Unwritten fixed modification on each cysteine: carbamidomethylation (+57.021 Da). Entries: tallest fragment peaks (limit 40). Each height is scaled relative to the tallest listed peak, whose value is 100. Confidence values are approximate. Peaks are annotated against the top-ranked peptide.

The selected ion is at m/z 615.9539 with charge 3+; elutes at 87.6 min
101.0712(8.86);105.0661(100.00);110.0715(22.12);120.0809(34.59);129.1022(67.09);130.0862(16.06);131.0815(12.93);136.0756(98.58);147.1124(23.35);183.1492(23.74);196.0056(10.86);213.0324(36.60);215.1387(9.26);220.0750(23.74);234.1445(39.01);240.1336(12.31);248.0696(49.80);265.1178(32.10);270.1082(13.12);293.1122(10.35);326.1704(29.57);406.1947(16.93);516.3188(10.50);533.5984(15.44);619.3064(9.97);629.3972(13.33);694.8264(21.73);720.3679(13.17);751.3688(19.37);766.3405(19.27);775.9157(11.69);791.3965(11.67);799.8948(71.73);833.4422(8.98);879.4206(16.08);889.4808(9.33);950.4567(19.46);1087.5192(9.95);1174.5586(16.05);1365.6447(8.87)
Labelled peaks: 147.1124 is y1, 234.1445 is y2, 406.1947 is y4, 766.3405 is y7, 879.4206 is y8, 950.4567 is y9, 1087.5192 is y10, 1174.5586 is y11, 694.8264 is y13++, 751.3688 is y14++, 799.8948 is y15++, 533.5984 is y15+++, 248.0696 is b2, 129.1022 is y1-H2O, 130.0862 is y1-NH3, 220.0750 is a2, 326.1704 is internal-PLD, 110.0715 is imm. H
Candidate sequences:
- SCPLDVSHAICSIGDSK 99%
Mods: only the fixed ones
Formula: C75H124N22O28S2
Precursor mass error: +0.1 ppm
Intensity explained: 50%
Cleavages seen: 11 of 16
Source protein: Calicin (CCIN, Q13939)
Order taken from the database: S1-C2, D5-V6, C11-I13, G14-D15

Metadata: Material from Homo sapiens was analysed. Sample details: material: ejaculated spermatozoa. Fragmentation = HCD.